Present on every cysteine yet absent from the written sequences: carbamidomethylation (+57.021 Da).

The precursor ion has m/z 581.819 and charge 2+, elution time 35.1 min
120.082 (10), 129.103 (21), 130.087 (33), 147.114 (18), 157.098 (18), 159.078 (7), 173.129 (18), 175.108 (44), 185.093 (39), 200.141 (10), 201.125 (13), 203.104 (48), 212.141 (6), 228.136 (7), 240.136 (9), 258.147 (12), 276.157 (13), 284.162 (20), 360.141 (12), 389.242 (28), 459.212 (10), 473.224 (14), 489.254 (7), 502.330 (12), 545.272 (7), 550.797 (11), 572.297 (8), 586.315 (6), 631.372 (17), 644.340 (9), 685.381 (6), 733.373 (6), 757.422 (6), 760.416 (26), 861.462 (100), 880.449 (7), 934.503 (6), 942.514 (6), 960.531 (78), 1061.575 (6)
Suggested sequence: TTVTEEILEK (prob. 99%)
Mods: none; Molecular formula: C50H87N11O20; Cleavages seen: 9 of 9; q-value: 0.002; Specificity: one end was not made by the enzyme
Marked peaks:
120.082 10 none
129.103 21 y1-H2O
130.087 33 y1-NH3
147.114 18 y1
157.098 18 none
159.078 7 none
173.129 18 int. TV-CO
175.108 44 a2
185.093 39 b2-H2O
200.141 10 none
201.125 13 int. TV
203.104 48 b2
212.141 6 none
228.136 7 none
240.136 9 none
258.147 12 y2-H2O
276.157 13 y2
284.162 20 b3-H2O
360.141 12 int. TEE
389.242 28 y3
459.212 10 int. VTEE
473.224 14 int. TEEI
489.254 7 none
502.330 12 y4
545.272 7 none
550.797 11 none
572.297 8 none
586.315 6 none
631.372 17 y5
644.340 9 none
685.381 6 none
733.373 6 none
757.422 6 none
760.416 26 y6
861.462 100 y7
880.449 7 none
934.503 6 none
942.514 6 y8-H2O
960.531 78 y8
1061.575 6 y9

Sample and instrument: Sample conditions: run type: standard; material: synthetic tryptic peptide pool. Acquired on Orbitrap Fusion ETD with HCD. Source: synthetic peptides.